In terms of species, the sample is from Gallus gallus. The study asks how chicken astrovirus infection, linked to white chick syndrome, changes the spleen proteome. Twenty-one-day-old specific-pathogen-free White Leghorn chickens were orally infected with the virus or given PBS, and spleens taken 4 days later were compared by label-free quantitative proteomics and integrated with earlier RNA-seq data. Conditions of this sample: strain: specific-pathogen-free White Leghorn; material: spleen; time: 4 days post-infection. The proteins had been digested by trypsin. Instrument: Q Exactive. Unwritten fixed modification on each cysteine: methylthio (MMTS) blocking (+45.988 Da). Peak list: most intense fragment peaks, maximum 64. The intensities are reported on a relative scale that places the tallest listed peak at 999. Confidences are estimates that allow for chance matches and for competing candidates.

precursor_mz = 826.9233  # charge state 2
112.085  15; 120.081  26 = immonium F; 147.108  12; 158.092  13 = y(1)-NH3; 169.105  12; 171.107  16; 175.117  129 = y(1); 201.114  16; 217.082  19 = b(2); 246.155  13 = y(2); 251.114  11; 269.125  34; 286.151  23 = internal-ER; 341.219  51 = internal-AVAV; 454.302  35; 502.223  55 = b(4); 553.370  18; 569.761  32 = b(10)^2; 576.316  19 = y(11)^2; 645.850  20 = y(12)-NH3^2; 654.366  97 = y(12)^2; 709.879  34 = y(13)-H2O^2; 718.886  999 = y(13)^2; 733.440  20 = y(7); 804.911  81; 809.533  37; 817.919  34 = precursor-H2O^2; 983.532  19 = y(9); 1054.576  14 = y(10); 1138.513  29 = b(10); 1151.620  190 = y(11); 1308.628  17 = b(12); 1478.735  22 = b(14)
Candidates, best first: {"TDERPASYFAVAVAR": "99%"}
Modifications: none
Calculated monoisotopic mass: 1651.8318 Da
Precursor error: +0.1 ppm
Bond coverage: 10 of 14
Order not shown by the fragments: T1-D2, S7-Y8, F9-A10, V11-A12